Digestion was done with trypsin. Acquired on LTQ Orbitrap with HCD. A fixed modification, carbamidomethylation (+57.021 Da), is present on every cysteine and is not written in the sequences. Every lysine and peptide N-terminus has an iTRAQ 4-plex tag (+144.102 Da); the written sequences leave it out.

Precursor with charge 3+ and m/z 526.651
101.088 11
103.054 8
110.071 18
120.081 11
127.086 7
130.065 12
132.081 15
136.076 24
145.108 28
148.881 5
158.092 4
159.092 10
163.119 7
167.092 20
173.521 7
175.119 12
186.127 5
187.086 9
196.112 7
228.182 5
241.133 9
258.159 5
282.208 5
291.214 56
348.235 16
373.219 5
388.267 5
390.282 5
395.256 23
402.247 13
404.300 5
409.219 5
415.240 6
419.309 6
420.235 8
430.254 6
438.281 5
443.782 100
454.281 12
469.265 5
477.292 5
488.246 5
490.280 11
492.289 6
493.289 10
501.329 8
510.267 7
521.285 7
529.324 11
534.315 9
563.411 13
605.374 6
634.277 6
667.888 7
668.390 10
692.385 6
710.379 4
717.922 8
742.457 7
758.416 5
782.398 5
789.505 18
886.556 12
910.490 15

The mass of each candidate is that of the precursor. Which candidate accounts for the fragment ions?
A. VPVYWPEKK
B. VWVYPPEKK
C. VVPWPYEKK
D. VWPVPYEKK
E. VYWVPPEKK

B. b and y ions that find a matching peak: 6 for A, 11 for B, 4 for C, 5 for D and 9 for E.

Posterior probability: 99%
Interpreted peaks:
136.076  imm(Y)
145.108  cleaved tag
159.092  imm(W)
282.208  y2 2+
291.214  y1
395.256  y4 2+
402.247  internal-EK
430.254  b2
443.782  y5 2+
501.329  a3
529.324  b3
563.411  y2
667.888  y8 2+
668.390  y8 2+ 13C
692.385  b4
789.505  y4
886.556  y5